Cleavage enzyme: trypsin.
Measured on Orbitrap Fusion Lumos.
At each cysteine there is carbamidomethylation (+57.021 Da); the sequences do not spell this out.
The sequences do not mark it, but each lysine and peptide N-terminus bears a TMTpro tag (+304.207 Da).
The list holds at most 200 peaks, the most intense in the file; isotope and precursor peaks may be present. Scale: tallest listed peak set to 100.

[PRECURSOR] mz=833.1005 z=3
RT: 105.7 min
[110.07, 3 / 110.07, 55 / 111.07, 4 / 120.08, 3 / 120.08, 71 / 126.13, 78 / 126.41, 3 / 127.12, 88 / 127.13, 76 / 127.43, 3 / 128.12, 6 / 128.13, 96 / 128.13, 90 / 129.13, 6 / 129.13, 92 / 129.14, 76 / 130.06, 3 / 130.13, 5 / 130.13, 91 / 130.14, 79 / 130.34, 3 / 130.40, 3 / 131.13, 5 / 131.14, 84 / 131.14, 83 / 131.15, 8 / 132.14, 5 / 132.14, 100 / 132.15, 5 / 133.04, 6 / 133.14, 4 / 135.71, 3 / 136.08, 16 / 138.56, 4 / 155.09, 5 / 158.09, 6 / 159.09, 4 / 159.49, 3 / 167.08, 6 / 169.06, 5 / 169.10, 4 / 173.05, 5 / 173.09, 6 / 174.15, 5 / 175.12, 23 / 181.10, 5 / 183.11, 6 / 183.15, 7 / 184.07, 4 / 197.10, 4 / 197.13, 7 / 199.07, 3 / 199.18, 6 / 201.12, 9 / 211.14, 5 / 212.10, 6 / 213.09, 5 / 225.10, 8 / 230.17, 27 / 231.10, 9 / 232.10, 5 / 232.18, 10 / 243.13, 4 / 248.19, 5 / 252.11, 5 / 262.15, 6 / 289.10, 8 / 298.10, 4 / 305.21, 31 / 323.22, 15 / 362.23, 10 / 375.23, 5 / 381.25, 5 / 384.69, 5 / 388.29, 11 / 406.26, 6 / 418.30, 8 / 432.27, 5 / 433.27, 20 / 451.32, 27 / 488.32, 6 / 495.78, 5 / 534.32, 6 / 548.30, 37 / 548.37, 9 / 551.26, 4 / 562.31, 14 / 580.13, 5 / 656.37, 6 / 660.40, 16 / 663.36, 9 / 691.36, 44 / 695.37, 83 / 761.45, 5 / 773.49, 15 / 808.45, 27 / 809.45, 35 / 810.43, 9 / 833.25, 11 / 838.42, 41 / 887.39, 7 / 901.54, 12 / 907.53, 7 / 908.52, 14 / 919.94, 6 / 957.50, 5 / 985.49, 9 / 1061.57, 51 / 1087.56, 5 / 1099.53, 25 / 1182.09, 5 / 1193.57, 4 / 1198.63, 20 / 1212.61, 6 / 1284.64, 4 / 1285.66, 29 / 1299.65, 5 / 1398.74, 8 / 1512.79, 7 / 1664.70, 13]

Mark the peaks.
175.12 = y1 | 262.15 = y2 | 375.23 = y3 | 488.32 = y4 | 660.40 = y6 | 773.49 = y7 | 901.54 = y8 | 1061.57 = y9 | 1198.63 = y10 | 1285.66 = y11 | 1398.74 = y12 | 1512.79 = y13 | 433.27 = b1 | 562.31 = b2 | 691.36 = b3 | 838.42 = b4 | 985.49 = b5 | 1099.53 = b6 | 1212.61 = b7 | 1299.65 = b8 | 158.09 = y1-NH3 | 534.32 = a2 | 663.36 = a3 | 810.43 = a4 | 957.50 = a5 | 173.09 = int(AT) | 183.11 = int(LS-H2O) | 197.10 = int(SH-CO) | 201.12 = int(LS) | 225.10 = int(SH) | 289.10 = int(CQ) | 298.10 = int(HC) | 110.07 = Imm-H | 120.08 = Imm-F | 133.04 = Imm-C(cam) | 305.21 = tag ion | 126.13 = reporter ion | 127.12 = reporter ion | 127.13 = reporter ion | 128.12 = reporter ion | 128.13 = reporter ion | 128.13 = reporter ion | 129.13 = reporter ion | 129.13 = reporter ion | 129.14 = reporter ion | 130.13 = reporter ion | 130.13 = reporter ion | 130.14 = reporter ion | 131.13 = reporter ion | 131.14 = reporter ion | 131.14 = reporter ion | 131.15 = reporter ion | 132.14 = reporter ion | 132.14 = reporter ion | 132.15 = reporter ion | 133.14 = reporter ion | 111.07 = Imm-H iso1

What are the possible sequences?
1. QEEFFNLSHCQLATLISR [99%]

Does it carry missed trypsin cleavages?
None were missed.